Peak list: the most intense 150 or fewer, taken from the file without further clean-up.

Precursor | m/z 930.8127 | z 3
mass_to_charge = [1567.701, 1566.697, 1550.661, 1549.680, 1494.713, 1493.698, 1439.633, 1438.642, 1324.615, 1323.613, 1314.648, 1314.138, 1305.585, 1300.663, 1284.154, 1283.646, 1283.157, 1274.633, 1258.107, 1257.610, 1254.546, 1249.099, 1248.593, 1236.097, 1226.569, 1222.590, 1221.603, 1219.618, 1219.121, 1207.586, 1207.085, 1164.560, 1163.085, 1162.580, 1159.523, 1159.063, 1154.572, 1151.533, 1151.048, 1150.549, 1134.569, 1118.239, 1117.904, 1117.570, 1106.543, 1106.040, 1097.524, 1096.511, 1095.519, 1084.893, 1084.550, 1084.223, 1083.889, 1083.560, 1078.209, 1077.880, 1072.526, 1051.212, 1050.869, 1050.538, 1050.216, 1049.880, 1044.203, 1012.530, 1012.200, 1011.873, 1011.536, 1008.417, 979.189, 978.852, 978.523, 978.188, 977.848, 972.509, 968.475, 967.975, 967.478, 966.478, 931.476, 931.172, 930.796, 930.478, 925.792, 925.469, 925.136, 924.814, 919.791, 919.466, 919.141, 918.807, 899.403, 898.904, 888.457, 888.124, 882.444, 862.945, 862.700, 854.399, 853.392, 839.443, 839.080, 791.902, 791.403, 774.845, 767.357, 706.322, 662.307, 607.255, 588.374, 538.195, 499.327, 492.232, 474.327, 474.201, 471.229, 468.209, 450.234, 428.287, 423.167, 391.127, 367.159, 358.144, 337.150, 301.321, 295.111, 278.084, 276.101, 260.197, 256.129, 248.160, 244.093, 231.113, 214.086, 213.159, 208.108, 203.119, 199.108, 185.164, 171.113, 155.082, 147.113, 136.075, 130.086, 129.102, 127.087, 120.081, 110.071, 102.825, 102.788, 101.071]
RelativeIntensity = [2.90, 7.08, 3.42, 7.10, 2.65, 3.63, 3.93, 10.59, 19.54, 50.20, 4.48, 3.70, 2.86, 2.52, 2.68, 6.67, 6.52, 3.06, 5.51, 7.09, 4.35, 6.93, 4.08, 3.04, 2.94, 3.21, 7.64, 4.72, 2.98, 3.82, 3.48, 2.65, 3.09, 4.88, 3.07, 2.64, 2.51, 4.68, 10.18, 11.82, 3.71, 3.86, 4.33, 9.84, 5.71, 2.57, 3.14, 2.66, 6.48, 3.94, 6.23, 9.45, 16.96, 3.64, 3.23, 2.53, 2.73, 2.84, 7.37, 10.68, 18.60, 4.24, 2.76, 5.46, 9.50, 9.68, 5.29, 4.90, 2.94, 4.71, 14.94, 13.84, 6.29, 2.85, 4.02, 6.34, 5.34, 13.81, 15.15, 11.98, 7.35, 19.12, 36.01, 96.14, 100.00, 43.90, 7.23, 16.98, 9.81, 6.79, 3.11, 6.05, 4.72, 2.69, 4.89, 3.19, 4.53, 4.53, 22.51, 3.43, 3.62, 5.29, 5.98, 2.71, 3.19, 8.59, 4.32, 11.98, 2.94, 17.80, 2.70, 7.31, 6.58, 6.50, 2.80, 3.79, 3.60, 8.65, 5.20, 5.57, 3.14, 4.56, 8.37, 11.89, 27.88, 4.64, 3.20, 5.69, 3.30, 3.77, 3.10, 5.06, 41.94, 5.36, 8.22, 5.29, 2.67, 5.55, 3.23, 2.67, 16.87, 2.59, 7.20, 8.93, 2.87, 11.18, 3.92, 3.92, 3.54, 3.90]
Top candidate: QPQLIVMGNLDRERWDSYDLTIK, probability 0.90
PTMs: none; Molecular formula: C123H196N34O38S; Mass error: -0.3 ppm; Backbone bonds with an ion: 10 of 22; Precursor neutral mass: 2789.416 Da; Residues the ladder does not order: V6-D11, R12-D16, S17-D19, L20-T21
Explained peaks: y1 at 147.11, y2 at 260.20, y4 at 474.33, y7 at 839.44, y12 2+ at 791.40, y18 2+ at 1106.04, y19 2+ at 1162.58, y20 2+ at 1219.12, y21 2+ at 1283.16, y22 3+ at 888.12, b19 2+ at 1159.06, y1-H2O at 129.10, y1-NH3 at 130.09, y18-NH3 2+ at 1097.52, y21-NH3 2+ at 1274.63, b2-H2O at 208.11, b3-NH3 at 337.15, b4-NH3 at 450.23, b19-NH3 2+ at 1150.55, b20-NH3 2+ at 1207.09, b21-NH3 2+ at 1257.61, b22-NH3 2+ at 1314.14, a1 at 101.07, p-H2O 3+ at 924.81, p-NH3 3+ at 925.14, immonium Y at 136.08, y12 2+ isotope at 791.90, y22 3+ isotope at 888.46, p-NH3 3+ isotope at 925.47, y18 2+ isotope at 1106.54, b19-NH3 2+ isotope at 1151.05, y19 2+ isotope at 1163.09, b20-NH3 2+ isotope at 1207.59, y20 2+ isotope at 1219.62, b21-NH3 2+ isotope at 1258.11, b22-NH3 2+ isotope at 1314.65
Probably co-isolated: FM[+15.9949]QDPMEIFVDDETK, 2+, precursor 930.90. Ions: y2 at 248.16, b2 at 295.11, b3 at 423.17, y4 at 492.23, b4 at 538.20, y5 at 607.26, y6 at 706.32, y7 at 853.39, y8 at 966.48, b8 at 1008.42, y9 at 1095.52, b10 at 1254.55, y11 at 1323.61, y12 at 1438.64, y13 at 1566.70

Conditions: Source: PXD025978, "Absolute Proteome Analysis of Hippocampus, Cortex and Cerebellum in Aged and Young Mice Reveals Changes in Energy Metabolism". The sample was obtained from Mus musculus. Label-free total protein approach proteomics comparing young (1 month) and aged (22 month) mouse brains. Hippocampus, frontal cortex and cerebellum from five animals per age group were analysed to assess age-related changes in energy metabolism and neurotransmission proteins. The enzyme used for digestion was trypsin. Mass spectrometer Q Exactive HF, fragmentation HCD.